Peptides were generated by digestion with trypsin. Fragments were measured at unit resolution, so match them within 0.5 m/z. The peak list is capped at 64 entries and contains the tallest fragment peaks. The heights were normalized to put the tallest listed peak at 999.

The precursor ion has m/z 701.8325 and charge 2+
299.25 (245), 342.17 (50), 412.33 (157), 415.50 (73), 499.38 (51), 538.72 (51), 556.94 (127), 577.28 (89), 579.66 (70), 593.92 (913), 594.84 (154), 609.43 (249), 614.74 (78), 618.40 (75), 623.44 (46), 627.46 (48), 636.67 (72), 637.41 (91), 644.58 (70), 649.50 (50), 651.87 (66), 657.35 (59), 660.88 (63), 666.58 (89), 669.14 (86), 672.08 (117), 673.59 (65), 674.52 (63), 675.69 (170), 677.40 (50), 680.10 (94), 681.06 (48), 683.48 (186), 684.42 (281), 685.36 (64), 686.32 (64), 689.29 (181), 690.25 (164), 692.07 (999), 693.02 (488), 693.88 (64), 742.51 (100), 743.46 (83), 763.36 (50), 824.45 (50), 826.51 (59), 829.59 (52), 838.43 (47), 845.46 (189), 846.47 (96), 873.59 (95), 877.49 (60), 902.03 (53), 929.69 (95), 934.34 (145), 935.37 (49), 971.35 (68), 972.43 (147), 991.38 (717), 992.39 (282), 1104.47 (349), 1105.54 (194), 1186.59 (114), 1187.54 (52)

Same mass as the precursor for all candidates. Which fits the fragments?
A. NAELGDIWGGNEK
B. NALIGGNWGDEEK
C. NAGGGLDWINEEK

Answer B: NALIGGNWGDEEK. Series b and y, matched ions: 3 for A, 11 for B and 2 for C.

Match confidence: almost certain, 99%
Fragment assignments: 299.25 = b_3, 412.33 = b_4, 577.28 = y_5, 609.43 = y_11^2, 623.44 = b_7-17, 763.36 = y_6, 826.51 = b_8, 877.49 = y_7, 934.34 = y_8, 935.37 = y_8+i, 991.38 = y_9, 992.39 = y_9+i, 1104.47 = y_10, 1105.54 = y_10+i